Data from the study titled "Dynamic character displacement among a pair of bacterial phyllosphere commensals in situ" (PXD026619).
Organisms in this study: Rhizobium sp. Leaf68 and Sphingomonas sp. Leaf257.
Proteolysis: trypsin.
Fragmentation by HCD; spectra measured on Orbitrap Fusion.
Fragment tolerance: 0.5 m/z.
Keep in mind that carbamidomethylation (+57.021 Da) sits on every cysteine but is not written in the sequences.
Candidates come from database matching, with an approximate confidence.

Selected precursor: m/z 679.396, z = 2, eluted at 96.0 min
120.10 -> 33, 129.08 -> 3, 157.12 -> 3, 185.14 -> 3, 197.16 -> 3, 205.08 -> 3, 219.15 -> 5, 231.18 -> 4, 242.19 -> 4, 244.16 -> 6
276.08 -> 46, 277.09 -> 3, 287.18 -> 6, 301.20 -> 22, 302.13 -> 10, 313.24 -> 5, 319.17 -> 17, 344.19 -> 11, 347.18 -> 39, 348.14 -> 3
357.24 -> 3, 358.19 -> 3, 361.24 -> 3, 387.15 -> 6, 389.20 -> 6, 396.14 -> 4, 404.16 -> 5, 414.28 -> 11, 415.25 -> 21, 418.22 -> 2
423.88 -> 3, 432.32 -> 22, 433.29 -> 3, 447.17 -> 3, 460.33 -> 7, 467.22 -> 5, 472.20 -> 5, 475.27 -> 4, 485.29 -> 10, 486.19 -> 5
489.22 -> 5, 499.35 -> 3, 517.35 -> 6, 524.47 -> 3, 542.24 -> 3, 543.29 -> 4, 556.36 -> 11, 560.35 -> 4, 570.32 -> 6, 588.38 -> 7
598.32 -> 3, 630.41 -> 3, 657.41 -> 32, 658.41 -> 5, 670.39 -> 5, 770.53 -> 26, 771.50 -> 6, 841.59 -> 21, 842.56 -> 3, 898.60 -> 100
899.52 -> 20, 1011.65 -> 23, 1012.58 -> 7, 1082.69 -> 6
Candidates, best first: {"AGFALGAITAAIGPK": "99%"}
PTMs: none
Calculated monoisotopic mass: 1356.7765 Da
Backbone bonds with an ion: 11 of 14
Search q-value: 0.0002
Protein: 3-demethoxyubiquinol 3-hydroxylase (coq7, A0ABU5LLV1)
Protein positions: 85-99
Measured neutral mass: 1356.777 Da
Residues the ladder does not order: A1-F3, P14-K15
Assigned peaks: y2 244.16, y3 301.20, y4 414.28, y5 485.29, y6 556.36, y7 657.41, y8 770.53, y9 841.59, y10 898.60, y11 1011.65, y12 1082.69, b3 276.08, b4 347.18, b5 460.33, b6 517.35, b7 588.38, y5-H2O 467.22, b6-H2O 499.35, b7-H2O 570.32, a4 319.17, a5 432.32, a6 489.22, a7 560.35, precursor-H2O^2 670.39, Imm-F 120.10, y7 13C 658.41, y8 13C 771.50, y9 13C 842.56, y10 13C 899.52, y11 13C 1012.58